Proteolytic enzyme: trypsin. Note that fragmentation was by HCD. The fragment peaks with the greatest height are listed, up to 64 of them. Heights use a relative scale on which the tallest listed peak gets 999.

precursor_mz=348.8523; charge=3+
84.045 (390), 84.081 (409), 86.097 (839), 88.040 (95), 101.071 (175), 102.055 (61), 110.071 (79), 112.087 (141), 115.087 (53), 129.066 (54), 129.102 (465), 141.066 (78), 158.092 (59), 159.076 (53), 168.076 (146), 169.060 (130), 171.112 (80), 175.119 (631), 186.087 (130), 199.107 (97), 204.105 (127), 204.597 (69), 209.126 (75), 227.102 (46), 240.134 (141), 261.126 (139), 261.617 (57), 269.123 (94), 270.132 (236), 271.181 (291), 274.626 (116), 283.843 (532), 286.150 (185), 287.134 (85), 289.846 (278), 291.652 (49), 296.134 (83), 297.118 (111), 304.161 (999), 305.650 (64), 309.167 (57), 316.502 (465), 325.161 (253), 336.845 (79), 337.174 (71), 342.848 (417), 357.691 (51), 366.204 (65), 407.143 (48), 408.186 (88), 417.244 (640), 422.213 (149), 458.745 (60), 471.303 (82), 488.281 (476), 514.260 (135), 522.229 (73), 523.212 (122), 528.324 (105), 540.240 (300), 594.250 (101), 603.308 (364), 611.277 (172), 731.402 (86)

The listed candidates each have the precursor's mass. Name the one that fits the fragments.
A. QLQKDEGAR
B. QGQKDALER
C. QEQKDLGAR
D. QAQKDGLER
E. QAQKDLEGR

QGQKDALER, choice B.

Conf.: confident, 99%
Assigned peaks: 175.119: y1, 304.161: y2, 417.244: y3, 209.126: y3++, 488.281: y4, 603.308: y5, 731.402: y6, 366.204: y6++, 458.745: y8++, 186.087: b2, 287.134: y2-NH3, 357.691: y6-NH3++, 168.076: b2-H2O, 169.060: b2-NH3, 296.134: b3-H2O, 297.118: b3-NH3, 540.240: b5-NH3, 270.132: b5-H2O++, 611.277: b6-NH3, 305.650: b6-H2O++, 101.071: a1, 158.092: a2, 286.150: a3, 342.848: prec-H2O+++, 84.045: imm(E-H2O), 84.081: imm(K-NH3), 86.097: imm(L/I), 88.040: imm(D), 102.055: imm(E), 112.087: imm(R-NH3)